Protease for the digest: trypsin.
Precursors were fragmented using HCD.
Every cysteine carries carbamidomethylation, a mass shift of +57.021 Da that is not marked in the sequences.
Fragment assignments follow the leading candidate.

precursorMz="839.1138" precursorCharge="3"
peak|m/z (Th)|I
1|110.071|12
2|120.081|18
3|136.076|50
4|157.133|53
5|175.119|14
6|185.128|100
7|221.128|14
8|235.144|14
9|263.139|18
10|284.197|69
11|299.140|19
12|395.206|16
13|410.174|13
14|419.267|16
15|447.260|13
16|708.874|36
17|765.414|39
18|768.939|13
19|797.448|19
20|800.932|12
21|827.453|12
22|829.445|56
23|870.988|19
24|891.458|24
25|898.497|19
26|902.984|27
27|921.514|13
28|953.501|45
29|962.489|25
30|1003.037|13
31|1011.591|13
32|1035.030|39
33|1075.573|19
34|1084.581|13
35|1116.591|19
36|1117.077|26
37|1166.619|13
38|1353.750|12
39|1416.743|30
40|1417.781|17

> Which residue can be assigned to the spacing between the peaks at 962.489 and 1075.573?
The spacing comes out at 113.084. That corresponds to leucine or isoleucine (L/I), residue mass 113.084.

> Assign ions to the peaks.
mz,ion
175.119,y(1) +R
395.206,y(3) +GY
891.458,y(7)
962.489,y(8) +A
1075.573,y(9) +I
1416.743,y(13)
708.874,y(13)(2+)
765.414,y(14)(2+) +L
800.932,y(15)(2+) +A
829.445,y(16)(2+) +G
902.984,y(17)(2+) +F
953.501,y(18)(2+) +T
1035.030,y(19)(2+) +Y
185.128,b(2) +AL
284.197,b(3) +V
447.260,b(4) +Y
827.453,y(7)-CH4SO
768.939,y(15)-CH4SO(2+)
797.448,y(16)-CH4SO(2+)
1003.037,y(19)-CH4SO(2+)
157.133,a(2)
419.267,a(4)
235.144,int. VY-CO
263.139,int. VY
110.071,immonium H
120.081,immonium F
136.076,immonium Y

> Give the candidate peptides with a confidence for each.
ALVYYTFGALGGNLIAHM[Oxidation]VLGYR, very high, 99%

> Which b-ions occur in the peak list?
b2, b3 and b4.

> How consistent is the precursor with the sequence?
Using the theoretical m/z of 839.1104, one obtains an error of +4.1 ppm.